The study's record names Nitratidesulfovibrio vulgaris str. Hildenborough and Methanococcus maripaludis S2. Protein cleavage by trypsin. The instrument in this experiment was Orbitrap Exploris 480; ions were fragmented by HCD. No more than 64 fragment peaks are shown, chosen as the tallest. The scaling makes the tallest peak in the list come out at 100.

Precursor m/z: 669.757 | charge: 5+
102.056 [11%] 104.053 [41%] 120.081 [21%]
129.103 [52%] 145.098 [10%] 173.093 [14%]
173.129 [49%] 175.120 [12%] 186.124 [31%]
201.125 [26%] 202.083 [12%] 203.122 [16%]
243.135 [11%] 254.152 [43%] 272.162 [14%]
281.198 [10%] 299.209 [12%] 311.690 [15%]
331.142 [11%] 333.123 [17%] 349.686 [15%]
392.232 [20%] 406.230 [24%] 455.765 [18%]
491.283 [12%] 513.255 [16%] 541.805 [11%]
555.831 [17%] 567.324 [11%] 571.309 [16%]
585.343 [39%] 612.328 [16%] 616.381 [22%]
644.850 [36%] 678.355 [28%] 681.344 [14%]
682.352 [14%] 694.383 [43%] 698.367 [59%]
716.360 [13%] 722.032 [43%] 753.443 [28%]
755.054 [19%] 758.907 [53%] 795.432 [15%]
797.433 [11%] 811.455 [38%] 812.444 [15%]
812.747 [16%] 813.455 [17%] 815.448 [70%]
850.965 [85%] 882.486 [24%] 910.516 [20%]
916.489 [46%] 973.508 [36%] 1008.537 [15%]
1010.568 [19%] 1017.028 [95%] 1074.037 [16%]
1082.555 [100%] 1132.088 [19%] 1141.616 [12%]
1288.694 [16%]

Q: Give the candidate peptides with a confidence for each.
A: GKLPGNMLVATVMSNMALEVFMKEHGGTLLR, confident, 99%

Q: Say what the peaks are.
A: 175.120: y1, 616.381: y6, 753.443: y7, 882.486: y8, 1010.568: y9, 1141.616: y10, 571.309: y10^2, 1288.694: y11, 644.850: y11^2, 694.383: y12^2, 758.907: y13^2, 815.448: y14^2, 850.965: y15^2, 916.489: y16^2, 973.508: y17^2, 1017.028: y18^2, 678.355: y18^3, 1082.555: y19^2, 722.032: y19^3, 1132.088: y20^2, 755.054: y20^3, 186.124: b2, 299.209: b3, 567.324: b6, 698.367: b7, 349.686: b7^2, 811.455: b8, 406.230: b8^2, 910.516: b9, 455.765: b9^2, 491.283: b10^2, 541.805: b11^2, 1074.037: y19-NH3^2, 281.198: b3-H2O, 681.344: b7-NH3, 145.098: internal AT-CO, 173.093: internal AT, 173.129: internal TV-CO, 201.125: internal TV, 202.083: internal SN, 243.135: internal LE, 254.152: internal VAT-H2O, 272.162: internal VAT, 333.123: internal MSN, 513.255: internal PGNML, 102.056: immonium E, 104.053: immonium M, 120.081: immonium F

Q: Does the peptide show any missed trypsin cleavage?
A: The chain stayed uncut after K2 and K23, which makes 2.

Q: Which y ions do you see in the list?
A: y1, y6, y7, y8, y9, y10, y11, y12, y13, y14, y15, y16, y17, y18, y19 and y20.